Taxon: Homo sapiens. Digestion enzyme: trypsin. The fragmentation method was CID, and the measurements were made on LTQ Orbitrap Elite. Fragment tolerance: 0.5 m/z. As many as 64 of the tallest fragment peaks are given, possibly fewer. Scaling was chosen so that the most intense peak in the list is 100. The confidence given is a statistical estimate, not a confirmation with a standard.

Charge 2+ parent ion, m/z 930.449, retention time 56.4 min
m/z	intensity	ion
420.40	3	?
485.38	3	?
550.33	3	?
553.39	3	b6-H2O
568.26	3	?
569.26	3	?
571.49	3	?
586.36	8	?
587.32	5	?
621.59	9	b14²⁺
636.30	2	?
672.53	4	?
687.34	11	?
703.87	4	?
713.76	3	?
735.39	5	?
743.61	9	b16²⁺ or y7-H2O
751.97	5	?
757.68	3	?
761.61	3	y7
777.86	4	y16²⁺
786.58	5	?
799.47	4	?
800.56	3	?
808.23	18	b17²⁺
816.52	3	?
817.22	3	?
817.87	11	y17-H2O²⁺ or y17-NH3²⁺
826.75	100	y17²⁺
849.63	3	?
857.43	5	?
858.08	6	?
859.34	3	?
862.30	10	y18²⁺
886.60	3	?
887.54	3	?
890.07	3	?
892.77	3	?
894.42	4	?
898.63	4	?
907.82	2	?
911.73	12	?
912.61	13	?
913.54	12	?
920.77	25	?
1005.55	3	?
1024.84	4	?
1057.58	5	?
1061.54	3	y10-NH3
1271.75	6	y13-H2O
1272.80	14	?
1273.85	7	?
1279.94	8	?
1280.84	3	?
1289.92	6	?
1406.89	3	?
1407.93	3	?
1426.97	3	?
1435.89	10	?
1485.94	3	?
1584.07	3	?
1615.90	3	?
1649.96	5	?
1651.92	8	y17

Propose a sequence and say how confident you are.
HAPGAHGGPGEMAAMIEVK
Match confidence: 0.99

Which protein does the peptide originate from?
Cadherin-5 (CDH5, P33151), residues 694 to 712.